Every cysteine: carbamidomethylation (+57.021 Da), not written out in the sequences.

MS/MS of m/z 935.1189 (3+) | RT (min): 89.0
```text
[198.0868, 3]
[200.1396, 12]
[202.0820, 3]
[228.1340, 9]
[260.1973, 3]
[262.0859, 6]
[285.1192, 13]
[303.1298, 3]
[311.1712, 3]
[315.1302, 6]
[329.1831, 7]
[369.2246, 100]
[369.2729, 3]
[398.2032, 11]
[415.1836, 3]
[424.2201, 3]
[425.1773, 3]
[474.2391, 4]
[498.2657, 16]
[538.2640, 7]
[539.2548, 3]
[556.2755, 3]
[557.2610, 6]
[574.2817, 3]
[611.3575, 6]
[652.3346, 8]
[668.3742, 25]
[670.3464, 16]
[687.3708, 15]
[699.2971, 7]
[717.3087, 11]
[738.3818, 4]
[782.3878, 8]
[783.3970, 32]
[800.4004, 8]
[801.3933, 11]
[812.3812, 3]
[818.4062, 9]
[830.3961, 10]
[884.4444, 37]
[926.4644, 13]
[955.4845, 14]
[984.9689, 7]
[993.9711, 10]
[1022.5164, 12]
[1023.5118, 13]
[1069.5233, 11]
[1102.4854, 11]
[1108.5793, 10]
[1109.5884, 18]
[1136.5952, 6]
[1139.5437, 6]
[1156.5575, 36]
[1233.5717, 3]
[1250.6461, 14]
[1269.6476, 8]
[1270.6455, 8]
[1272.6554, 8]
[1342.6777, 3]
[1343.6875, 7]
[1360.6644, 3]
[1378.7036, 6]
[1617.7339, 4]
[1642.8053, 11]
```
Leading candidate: NSTLSALMPSETSSQISNATN(+0.98)GIEPPR
Conf.: 0.99
Alternatives: none
Formula: C115H191N33O46S; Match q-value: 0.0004; Source protein: Ribonucleoside-diphosphate reductase 1 subunit alpha (nrdA, P00452)
Matched peaks:
ion	m/z
b2	202.0820
b3-H2O	285.1192
b3	303.1298
int(SQI-H2O)	311.1712
int(SQI)	329.1831
y3	369.2246
b4-H2O	398.2032
int(PSET)	415.1836
y4	498.2657
b6-H2O	556.2755
b6-NH3	557.2610
b6	574.2817
y5	611.3575
y6	668.3742
b7-NH3	670.3464
b7	687.3708
y7	783.3970
b8-H2O	800.4004
b8	818.4062
y8	884.4444
y9	955.4845
y19-NH3^2+	984.9689
y10	1069.5233
y11-NH3	1139.5437
y11	1156.5575
y12	1269.6476
y12 isotope	1270.6455

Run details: The sample was obtained from Escherichia coli. The sample: strain: K-12; material: cell pellet; medium: M9 minimal medium with glucose. Enzyme: trypsin. Fragment spectra were generated by HCD and measured on Q Exactive Plus.